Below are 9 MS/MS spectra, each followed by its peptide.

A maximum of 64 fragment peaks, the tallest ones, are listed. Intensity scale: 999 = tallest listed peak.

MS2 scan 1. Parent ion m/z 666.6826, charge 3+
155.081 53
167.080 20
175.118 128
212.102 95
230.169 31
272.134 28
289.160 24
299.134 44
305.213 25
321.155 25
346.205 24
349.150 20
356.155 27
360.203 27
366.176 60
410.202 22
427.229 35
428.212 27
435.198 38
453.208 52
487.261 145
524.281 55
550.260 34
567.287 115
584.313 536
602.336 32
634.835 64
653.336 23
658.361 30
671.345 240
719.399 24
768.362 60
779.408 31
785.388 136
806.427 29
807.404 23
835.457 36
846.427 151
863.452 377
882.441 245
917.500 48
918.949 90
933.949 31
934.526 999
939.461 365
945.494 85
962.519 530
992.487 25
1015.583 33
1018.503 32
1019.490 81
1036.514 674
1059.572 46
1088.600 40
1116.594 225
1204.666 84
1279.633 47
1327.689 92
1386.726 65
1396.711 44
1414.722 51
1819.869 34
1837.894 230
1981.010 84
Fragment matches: y1 +R 175.118, y2 +N 289.160, y4 +PT 487.261, y5 +P 584.313, y6 +S 671.345, y7 +N 785.388, y8 +P 882.441, y9 +G 939.461, y10 +P 1036.514, y13 +SGV 1279.633, b3 +(tmtpro)-REE 719.399, b3^2 360.203, b4 +S 806.427, b5 +G 863.452, b6 +V 962.519, b7 +P 1059.572, b8 +G 1116.594, b10 +PN 1327.689, b11 +S 1414.722, y2-NH3 272.134, y5-NH3 567.287, y6-H2O 653.336, y7-NH3 768.362, y10-H2O 1018.503, y10-NH3 1019.490, b5-NH3 846.427, b6-NH3 945.494, b11-H2O 1396.711, a5 835.457, a6 934.526, a8 1088.600, a11 1386.726, int. PG 155.081, int. PN 212.102, int. PNS 299.134, int. GPNS 356.155, int. PGPN 366.176, int. PPTN 410.202, int. PGPNS 453.208, int. PGPNSP 550.260, intact tag 305.213
Candidate sequences:
1. (tmtpro)-REESGVPGPNSPPTNR	confident

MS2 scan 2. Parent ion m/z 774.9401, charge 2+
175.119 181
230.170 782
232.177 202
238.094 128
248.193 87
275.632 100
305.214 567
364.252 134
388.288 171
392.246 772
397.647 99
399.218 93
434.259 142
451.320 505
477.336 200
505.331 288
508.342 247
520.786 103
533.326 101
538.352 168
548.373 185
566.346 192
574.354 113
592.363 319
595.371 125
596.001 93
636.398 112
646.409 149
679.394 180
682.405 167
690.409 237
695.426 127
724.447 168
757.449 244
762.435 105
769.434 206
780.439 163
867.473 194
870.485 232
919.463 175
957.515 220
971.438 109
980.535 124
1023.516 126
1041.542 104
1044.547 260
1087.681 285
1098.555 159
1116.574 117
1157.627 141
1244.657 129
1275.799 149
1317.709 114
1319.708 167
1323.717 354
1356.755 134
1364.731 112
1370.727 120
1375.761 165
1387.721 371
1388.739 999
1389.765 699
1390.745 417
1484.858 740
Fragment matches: y1 +K(tmtpro) 451.320, y2 +G 508.342, y3 +S 595.371, y4 +S 682.405, y5 +S 769.434, y6 +T 870.485, y7 +S 957.515, y8 +S 1044.547, y9 +L 1157.627, b1 +(tmtpro)-S 392.246, b2 +L 505.331, b3 +S 592.363, b4 +S 679.394, b5 +T 780.439, b6 +S 867.473, b8 +SS 1041.542, b9 +G 1098.555, b3-H2O 574.354, b5-H2O 762.435, a1 364.252, a2 477.336, intact tag 305.214
Candidate sequences:
1. (tmtpro)-SLSSTSSSGK(tmtpro)	confident

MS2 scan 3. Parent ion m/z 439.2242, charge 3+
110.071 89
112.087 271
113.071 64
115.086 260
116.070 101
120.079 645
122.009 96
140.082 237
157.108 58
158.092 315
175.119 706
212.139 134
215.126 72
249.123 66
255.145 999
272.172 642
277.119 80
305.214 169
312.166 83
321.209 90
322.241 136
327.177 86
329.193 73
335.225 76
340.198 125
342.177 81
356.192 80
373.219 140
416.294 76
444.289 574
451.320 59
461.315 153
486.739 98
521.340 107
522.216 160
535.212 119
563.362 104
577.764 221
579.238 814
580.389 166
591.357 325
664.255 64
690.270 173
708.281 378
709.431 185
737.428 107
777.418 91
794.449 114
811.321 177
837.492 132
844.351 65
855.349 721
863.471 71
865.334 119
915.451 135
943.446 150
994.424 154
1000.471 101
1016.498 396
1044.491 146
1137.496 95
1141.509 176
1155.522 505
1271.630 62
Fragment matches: y1 +R 175.119, y2 +P 272.172, y3 +T 373.219, y4 +C[+45.9877] 522.216, y5 +G 579.238, y6 +E 708.281, y7 +F 855.349, b1 +[+304.2071]-R 461.315, b3 +FE 737.428, b4 +G 794.449, b5 +C[+45.9877] 943.446, b6 +T 1044.491, y1-H2O 157.108, y1-NH3 158.092, y2-NH3 255.145, y3-NH3 356.192, y6-H2O 690.270, b2-NH3 591.357, b4-NH3 777.418, a2 580.389, a3 709.431, a5 915.451, a6 1016.498, int. FE-CO 249.123, int. FE 277.119, R-NH3 immonium 112.087, F immonium 120.079, intact tag 305.214
Candidate sequences:
1. [+304.2071]-RFEGC[+45.9877]TPR	fairly confident

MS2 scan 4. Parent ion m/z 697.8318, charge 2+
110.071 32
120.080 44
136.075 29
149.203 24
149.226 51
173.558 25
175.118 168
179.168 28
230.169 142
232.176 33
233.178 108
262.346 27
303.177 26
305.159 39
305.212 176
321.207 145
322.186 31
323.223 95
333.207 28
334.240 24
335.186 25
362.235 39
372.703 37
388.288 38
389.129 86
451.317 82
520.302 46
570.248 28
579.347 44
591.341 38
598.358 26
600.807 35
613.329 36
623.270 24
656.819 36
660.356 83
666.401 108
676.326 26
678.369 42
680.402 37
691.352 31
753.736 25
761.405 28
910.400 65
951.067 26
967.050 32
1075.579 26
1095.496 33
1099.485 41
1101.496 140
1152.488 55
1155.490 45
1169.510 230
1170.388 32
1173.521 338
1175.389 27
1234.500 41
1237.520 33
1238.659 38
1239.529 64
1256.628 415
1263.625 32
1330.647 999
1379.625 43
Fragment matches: y1 +R 175.118, y2 +F 322.186, y4 +C[+45.9877]V 570.248, b1 +[+304.2071]-G 362.235, b3 +GT 520.302, b4 +A 591.341, b5 +S 678.369, y2-NH3 305.159, b5-H2O 660.356, b6-CH4SO 761.405, b7-CH4SO 910.400, a1 334.240, F immonium 120.080, intact tag 305.212
Candidate sequences:
1. [+304.2071]-GGTASM[+15.9949]C[+45.9877]VFR	fairly confident

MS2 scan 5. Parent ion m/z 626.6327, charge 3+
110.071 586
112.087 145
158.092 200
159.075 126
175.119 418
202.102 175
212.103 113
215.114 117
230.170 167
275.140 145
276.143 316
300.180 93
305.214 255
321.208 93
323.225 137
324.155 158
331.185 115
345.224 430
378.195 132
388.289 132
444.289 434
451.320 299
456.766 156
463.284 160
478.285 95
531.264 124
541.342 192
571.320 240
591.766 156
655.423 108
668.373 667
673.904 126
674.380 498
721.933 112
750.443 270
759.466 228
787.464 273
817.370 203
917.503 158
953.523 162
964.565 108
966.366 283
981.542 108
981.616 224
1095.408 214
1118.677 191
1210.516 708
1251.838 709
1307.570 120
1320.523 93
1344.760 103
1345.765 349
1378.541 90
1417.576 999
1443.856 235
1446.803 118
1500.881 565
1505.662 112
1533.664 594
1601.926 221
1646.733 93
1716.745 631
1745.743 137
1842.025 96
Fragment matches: y1 +R 175.119, y3 +LG 345.224, y5 +PE 571.320, y6 +P 668.373, y7 +C[+45.9877] 817.370, y8 +C[+45.9877] 966.366, y9 +E 1095.408, y11 +PQ 1320.523, y12 +P 1417.576, b3 +[+304.2071]-RPP 655.423, b5^2 +QE 456.766, b6^2 +C[+45.9877] 531.264, b7 +C[+45.9877] 1210.516, b8 +P 1307.570, b10 +PE 1533.664, y1-NH3 158.092, y2-NH3 215.114, b2-NH3 541.342, a10 1505.662, int. PPE 324.155, R-NH3 immonium 112.087, intact tag 305.214
Candidate sequences:
1. [+304.2071]-RPPQEC[+45.9877]C[+45.9877]PPELGR	fairly confident

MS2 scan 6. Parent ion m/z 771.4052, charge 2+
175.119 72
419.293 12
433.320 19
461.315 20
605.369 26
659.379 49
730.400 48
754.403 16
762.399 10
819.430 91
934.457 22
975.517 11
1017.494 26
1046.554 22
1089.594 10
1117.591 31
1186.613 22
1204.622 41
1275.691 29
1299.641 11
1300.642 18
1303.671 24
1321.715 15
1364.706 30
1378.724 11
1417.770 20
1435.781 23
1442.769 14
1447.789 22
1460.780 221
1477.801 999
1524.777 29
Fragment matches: y1 +R 175.119, y9 819.430, y10 +D 934.457, b1 +(tmtpro)-R 461.315, y11-CH4SO 1017.494, b3-CH4SO 659.379, b7-CH4SO 975.517, b8-CH4SO 1046.554, b9-CH4SO 1117.591, b10-CH4SO 1204.622, a1 433.320, p-H2O^2 762.399
Candidate sequences:
1. (tmtpro)-RM(ox)DASASAASVR	fairly confident

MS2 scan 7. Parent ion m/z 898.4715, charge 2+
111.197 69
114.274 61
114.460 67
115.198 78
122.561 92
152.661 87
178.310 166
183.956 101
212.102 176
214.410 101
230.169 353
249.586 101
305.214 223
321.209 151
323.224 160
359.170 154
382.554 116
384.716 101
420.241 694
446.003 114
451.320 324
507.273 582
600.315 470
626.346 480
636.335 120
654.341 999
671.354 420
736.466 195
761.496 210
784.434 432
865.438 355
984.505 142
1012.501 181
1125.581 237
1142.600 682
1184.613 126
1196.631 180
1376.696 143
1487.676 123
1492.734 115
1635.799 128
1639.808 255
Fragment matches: y1 +K[+304.2071] 451.320, y2 +C[+45.9877] 600.315, y3 +A 671.354, y4 +L 784.434, y7 +PNF 1142.600, y9 +SF 1376.696, b1 +[+304.2071]-D 420.241, b2 +S 507.273, b3 +F 654.341, b5 +PN 865.438, b6 +F 1012.501, b7 +L 1125.581, b8 +A 1196.631, b3-H2O 636.335, a3 626.346, a6 984.505, int. PN 212.102, int. FPN 359.170, intact tag 305.214
Candidate sequences:
1. [+304.2071]-DSFPNFLAC[+45.9877]K[+304.2071]	fairly confident

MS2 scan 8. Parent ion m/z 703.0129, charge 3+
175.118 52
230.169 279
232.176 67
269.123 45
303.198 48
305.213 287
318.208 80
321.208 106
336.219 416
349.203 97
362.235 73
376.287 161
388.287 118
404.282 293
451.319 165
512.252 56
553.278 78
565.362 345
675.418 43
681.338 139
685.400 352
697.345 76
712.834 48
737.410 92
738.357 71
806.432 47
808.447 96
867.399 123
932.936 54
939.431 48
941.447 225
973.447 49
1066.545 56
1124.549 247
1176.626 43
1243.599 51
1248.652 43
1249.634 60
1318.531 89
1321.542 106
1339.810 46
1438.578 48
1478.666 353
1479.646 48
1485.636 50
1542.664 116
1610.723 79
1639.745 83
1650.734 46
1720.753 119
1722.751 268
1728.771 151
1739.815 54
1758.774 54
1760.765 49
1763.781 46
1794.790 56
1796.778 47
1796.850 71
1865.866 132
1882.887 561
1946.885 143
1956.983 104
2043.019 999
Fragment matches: y1 +K[+304.2071] 451.319, y2 +N 565.362, y4 +GD 737.410, y5 +A 808.447, b1 +[+304.2071]-V 404.282, b2 +C[+45.9877] 553.278, b3 +Q 681.338, b4 +G 738.357, b5 +E 867.399, b6^2 +R 512.252, b11 1542.664, y8-CH4SO 1176.626, y12-CH4SO 1639.745, b11-CH4SO 1478.666, a1 376.287, intact tag 305.213
Candidate sequences:
1. [+304.2071]-VC[+45.9877]QGEREM[+15.9949]AGDNK[+304.2071]	fairly confident

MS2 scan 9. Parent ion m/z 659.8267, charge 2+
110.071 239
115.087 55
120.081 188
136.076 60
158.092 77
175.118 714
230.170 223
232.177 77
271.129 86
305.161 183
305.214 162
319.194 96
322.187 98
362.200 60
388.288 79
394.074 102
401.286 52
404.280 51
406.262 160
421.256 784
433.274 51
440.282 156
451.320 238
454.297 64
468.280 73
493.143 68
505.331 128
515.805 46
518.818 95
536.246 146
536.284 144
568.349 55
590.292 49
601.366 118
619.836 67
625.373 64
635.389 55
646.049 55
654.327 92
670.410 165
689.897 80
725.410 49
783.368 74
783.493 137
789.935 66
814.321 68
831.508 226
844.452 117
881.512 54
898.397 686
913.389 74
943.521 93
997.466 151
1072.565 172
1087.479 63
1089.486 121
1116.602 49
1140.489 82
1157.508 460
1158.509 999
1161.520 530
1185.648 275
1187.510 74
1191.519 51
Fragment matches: y1 +R 175.118, y2 +F 322.187, y3 +V 421.256, y4 +D 536.284, y6 +C[+45.9877]E 814.321, y7 +V 913.389, b1 +[+304.2071]-T 406.262, b2 +V 505.331, b3 +C[+45.9877] 654.327, b4 +E 783.368, b5 +D 898.397, b6 +V 997.466, y1-NH3 158.092, y2-NH3 305.161, int. C[+45.9877]ED 394.074, int. VC[+45.9877]ED 493.143, F immonium 120.081, intact tag 305.214
Candidate sequences:
1. [+304.2071]-TVC[+45.9877]EDVFR	fairly confident

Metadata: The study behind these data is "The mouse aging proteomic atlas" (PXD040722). This sample is of Mus musculus origin. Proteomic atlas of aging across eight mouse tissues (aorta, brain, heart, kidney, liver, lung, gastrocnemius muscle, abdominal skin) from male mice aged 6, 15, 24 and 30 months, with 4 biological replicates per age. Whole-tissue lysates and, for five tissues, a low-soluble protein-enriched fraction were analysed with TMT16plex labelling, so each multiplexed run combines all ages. Enzyme: trypsin. Measured on Orbitrap Fusion Lumos.